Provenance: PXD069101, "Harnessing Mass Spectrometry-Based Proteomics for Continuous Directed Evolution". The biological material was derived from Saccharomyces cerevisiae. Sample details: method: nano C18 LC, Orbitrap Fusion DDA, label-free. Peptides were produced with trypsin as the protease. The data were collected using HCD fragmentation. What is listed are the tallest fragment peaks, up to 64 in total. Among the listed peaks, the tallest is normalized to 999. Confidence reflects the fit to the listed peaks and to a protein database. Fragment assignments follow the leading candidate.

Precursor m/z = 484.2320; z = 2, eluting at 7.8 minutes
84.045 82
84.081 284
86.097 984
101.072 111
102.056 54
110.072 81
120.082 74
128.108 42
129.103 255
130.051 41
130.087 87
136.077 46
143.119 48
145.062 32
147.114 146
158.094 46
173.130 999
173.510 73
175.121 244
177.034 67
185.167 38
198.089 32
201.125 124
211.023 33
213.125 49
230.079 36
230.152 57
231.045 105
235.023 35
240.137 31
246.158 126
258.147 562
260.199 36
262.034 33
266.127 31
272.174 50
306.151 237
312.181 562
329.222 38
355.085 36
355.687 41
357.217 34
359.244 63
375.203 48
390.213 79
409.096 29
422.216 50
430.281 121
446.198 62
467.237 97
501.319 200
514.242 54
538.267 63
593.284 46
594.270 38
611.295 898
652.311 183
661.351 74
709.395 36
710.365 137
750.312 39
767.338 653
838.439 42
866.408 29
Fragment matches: {"imm E-H2O": 84.045, "imm E": 102.056, "imm Y": 136.077, "y1-NH3": 158.094, "a2": 173.130, "y1": 175.121, "b2": 201.125, "y2": 246.158, "y3": 375.203, "y4": 538.267, "y5": 652.311, "y6-NH3": 750.312, "y6": 767.338, "y7": 866.408}
Sequences that fit: {"TVDNYEAR": "99%"}
Mods: none | Monoisotopic mass: 966.4407 Da | Precursor error: +9.1 ppm | Intensity explained: 30% | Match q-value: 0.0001 | Species: Saccharomyces cerevisiae | Stretches of unproven order: none